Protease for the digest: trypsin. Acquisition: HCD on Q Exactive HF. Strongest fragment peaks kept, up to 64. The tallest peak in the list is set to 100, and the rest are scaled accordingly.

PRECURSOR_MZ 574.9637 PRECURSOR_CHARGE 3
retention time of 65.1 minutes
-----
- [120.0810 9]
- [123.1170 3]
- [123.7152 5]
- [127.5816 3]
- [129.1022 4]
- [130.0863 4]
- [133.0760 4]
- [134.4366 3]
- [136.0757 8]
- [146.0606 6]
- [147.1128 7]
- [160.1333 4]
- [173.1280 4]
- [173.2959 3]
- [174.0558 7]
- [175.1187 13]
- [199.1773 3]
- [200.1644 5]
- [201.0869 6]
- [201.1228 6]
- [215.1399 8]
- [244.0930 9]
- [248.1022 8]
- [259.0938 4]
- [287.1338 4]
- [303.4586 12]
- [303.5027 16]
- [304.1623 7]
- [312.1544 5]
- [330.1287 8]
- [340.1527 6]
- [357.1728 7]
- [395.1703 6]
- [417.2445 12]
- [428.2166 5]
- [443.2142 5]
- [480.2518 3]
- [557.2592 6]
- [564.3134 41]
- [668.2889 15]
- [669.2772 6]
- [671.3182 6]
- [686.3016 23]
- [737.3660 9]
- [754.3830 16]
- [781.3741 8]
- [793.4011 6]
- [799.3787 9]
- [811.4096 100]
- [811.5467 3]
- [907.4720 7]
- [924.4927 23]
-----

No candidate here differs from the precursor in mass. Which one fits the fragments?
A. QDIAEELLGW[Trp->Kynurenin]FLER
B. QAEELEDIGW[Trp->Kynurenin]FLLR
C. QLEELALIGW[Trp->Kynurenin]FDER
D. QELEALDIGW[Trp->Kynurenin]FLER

A, that is, QDIAEELLGW[Trp->Kynurenin]FLER. Ion types: b and y; matched: 13 for A, 1 for B, 2 for C and 8 for D.

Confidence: 90%
What each peak is: 175.12 = y1 +R; 304.16 = y2 +E; 417.24 = y3 +L; 564.31 = y4 +F; 754.38 = y5 +W[Trp->Kynurenin]; 811.41 = y6 +G; 924.49 = y7 +L; 244.09 = b2 +QD; 357.17 = b3 +I; 428.22 = b4 +A; 557.26 = b5 +E; 686.30 = b6 +E; 799.38 = b7 +L; 287.13 = y2-NH3; 737.37 = y5-NH3; 793.40 = y6-H2O; 907.47 = y7-NH3; 340.15 = b3-NH3; 668.29 = b6-H2O; 669.28 = b6-NH3; 781.37 = b7-H2O; 201.09 = int. AE; 248.10 = int. GW[Trp->Kynurenin]; 259.09 = int. EE; 330.13 = int. AEE; 395.17 = int. GW[Trp->Kynurenin]F; 443.21 = int. IAEE; 120.08 = imm F